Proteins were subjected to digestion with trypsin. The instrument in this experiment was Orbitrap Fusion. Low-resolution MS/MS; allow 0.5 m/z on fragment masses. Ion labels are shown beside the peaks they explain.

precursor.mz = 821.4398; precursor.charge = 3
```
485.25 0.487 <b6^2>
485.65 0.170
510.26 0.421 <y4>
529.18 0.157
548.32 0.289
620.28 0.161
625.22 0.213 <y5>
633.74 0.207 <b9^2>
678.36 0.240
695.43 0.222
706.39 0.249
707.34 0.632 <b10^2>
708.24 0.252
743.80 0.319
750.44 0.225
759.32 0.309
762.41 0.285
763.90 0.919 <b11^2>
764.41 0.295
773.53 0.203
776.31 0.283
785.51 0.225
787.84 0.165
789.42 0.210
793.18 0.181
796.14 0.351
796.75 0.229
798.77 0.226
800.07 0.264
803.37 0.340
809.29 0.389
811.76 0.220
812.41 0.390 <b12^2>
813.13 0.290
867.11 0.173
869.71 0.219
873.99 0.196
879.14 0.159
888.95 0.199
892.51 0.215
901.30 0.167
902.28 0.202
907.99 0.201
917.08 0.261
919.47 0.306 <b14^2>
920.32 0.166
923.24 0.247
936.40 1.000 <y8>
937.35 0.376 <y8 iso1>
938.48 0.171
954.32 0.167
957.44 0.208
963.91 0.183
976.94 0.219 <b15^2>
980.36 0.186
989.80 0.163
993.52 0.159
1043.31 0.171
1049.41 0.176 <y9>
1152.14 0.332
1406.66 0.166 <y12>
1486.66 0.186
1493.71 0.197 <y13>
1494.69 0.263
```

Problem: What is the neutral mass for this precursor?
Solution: First m/z − 1.00728, then × 3: 2461.298 Da.

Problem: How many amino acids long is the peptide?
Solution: The peptide is 19 residues long.

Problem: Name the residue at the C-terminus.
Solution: That is arginine (R).

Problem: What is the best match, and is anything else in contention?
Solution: (+304.21)-RPAPQDSPIFLPVDDTSFR
Probability correct: 0.99
Close rivals: nothing close

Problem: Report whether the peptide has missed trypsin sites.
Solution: None were missed.

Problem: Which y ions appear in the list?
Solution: y4, y5, y8, y9, y12 and y13.

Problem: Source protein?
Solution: Fatty acid synthase (FASN, F6PYE7), residues 1471 to 1489.

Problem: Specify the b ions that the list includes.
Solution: b6, b9, b10, b11, b12, b14 and b15.